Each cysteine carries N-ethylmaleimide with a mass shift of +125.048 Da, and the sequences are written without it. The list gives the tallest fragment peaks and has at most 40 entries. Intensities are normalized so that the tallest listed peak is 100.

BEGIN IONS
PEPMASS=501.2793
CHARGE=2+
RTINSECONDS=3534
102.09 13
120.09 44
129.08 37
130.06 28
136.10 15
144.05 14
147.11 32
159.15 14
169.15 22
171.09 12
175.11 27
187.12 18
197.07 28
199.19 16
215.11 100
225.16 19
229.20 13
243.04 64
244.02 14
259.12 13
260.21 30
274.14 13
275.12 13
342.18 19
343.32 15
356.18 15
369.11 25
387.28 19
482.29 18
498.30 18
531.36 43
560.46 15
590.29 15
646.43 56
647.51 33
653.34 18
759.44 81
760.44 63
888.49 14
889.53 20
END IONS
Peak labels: {"147.11": "y1 +K", "260.21": "y2 +L", "531.36": "y5 +GTI", "646.43": "y6 +D", "759.44": "y7 +L", "888.49": "y8 +E", "243.04": "b2 +[Acetyl]-AE", "356.18": "b3 +L", "129.08": "y1-H2O", "225.16": "b2-H2O", "215.11": "a2"}
Top candidate: [Acetyl]-AELDGTILK [fair]
Observed mass: 1000.544 Da

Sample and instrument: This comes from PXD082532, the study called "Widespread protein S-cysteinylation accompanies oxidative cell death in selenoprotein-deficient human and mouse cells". Species in the dataset: Homo sapiens and Mus musculus. Experimental condition: extract: in-gel tryptic digest. Digestion was done with trypsin. How were the spectra acquired? On Orbitrap Fusion Lumos, using HCD. Fragment m/z values are accurate only to about 0.5.